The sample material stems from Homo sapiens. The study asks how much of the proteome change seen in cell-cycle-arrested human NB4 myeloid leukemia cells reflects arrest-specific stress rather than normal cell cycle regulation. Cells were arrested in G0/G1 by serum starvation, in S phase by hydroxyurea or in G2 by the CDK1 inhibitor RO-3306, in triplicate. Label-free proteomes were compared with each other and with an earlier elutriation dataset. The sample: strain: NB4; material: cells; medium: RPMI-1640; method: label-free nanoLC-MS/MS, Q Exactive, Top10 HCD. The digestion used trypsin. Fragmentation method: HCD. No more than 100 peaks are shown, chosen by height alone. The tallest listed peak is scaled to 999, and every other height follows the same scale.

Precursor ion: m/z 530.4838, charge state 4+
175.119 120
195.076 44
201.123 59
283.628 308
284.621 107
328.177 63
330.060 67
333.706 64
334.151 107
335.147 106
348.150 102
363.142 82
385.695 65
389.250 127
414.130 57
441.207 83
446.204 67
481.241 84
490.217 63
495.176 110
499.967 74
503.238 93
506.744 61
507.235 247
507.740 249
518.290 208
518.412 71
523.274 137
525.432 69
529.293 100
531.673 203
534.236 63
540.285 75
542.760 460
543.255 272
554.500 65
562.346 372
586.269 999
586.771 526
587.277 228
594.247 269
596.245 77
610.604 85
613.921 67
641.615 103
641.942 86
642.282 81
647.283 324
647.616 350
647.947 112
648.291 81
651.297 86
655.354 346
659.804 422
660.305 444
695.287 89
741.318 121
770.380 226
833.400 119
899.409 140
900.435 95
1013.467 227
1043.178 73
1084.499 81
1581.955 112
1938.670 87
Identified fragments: 586.27 -> y10^2 | 586.77 -> y10^2 13C | 542.76 -> y9^2 | 660.31 -> y11^2 13C | 659.80 -> y11^2 | 655.35 -> y5 | 507.74 -> y8^2 13C | 507.24 -> y8^2 | 587.28 -> y10^2 13C2 | 1013.47 -> y8 | 770.38 -> y6 | 518.29 -> y4 | 899.41 -> y7 | 389.25 -> y3 | 175.12 -> y1 | 651.30 -> y11-NH3^2 | 481.24 -> int. HETI | 441.21 -> y7-H2O^2 | 1084.50 -> y9 | 385.70 -> y6^2 | 328.18 -> y5^2 | 534.24 -> y9-NH3^2
Proposed peptide: [+42.0106]-M[+15.9949]TNHC[+57.0215]VFSANEDHETIR
Probability: 0.90
Monoisotopic mass: 2117.8895 Da | Error: +7.8 ppm | Backbone bonds with an ion: 10 of 16 | Protein: eIF5-mimic protein 1 (BZW2, Q9Y6E2) | Precursor neutral mass: 2117.906 Da